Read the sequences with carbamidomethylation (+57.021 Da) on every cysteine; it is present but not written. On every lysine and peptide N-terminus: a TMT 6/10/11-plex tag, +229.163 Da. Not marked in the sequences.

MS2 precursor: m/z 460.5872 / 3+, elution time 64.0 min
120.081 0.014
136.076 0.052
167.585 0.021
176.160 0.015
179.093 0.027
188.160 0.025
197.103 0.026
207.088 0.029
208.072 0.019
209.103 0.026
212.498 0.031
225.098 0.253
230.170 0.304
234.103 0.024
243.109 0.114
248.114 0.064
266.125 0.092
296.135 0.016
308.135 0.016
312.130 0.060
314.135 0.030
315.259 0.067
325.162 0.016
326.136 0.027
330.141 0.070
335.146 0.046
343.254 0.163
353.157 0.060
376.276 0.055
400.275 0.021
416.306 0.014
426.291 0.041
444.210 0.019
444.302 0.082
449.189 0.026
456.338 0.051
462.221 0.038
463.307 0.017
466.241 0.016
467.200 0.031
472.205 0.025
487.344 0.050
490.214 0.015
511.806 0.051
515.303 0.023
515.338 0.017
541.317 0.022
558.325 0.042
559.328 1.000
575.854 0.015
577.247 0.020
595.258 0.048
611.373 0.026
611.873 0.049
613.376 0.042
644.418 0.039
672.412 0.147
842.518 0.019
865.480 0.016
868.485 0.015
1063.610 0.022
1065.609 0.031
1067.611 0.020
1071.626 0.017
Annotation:
  466.241 y3
  343.254 b1
  444.302 b2
  559.328 b3
  672.412 b4
  426.291 b2-H2O
  541.317 b3-H2O
  315.259 a1
  416.306 a2
  644.418 a4
  243.109 QN internal
  136.076 Imm-Y
  230.170 tag ion
Plausible peptides: {"ITDLQNYQR": 0.90}
Mods: only the fixed ones
Elemental formula: C57[13C]4H99N16[15N]O19
Calculated mass: 1378.7408 Da
Intensity explained: 53%
Precursor neutral mass: 1378.740 Da

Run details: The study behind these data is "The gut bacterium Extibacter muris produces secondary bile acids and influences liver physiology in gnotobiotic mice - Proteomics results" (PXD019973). The sample derives from Mus musculus. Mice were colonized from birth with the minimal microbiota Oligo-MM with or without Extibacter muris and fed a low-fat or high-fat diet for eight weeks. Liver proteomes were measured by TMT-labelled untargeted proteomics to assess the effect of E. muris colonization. Sample conditions: material: liver. enzyme=trypsin. Run on Q Exactive HF.